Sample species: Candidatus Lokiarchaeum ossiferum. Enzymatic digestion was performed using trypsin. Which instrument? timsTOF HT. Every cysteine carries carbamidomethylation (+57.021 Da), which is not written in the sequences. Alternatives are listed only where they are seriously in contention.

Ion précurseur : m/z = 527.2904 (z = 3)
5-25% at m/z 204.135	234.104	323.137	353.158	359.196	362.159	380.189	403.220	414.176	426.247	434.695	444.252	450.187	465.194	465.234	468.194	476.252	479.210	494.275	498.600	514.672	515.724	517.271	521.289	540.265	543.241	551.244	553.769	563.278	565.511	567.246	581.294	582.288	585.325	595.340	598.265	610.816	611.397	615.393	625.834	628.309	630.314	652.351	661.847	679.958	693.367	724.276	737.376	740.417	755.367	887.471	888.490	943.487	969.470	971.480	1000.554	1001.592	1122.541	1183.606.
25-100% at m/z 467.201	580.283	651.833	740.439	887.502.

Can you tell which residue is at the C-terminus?
K, that is, lysine.

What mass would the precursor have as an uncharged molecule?
1578.849 Da [(m/z − 1.00728) × 3].

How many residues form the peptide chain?
It contains 13 residues.

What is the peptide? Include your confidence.
HSQNLIFEHITLK (high)

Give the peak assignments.
234.104 (b4 2+), 353.158 (b3), 414.176 (FEH internal), 444.252 (y7 2+), 467.201 (b4), 521.289 (precursor-H2O 3+), 553.769 (b9 2+), 580.283 (b5), 611.397 (y5), 651.833 (b11-H2O 2+), 693.367 (b6), 740.439 (y6), 887.502 (y7), 969.470 (b8)

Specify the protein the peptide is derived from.
S-adenosyl-L-methionine-dependent tRNA 4-demethylwyosine synthase (NEF87_001421, A0ABY6HRE5), residues 123 to 135.

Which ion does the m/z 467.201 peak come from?
The signal at m/z 467.201 is annotated b4: the first 4 residues (HSQN), charge 1+.

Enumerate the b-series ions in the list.
b3, b4, b5, b6, b8 and b9.

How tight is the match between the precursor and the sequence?
Using the theoretical m/z of 527.2912, one obtains an error of -1.6 ppm.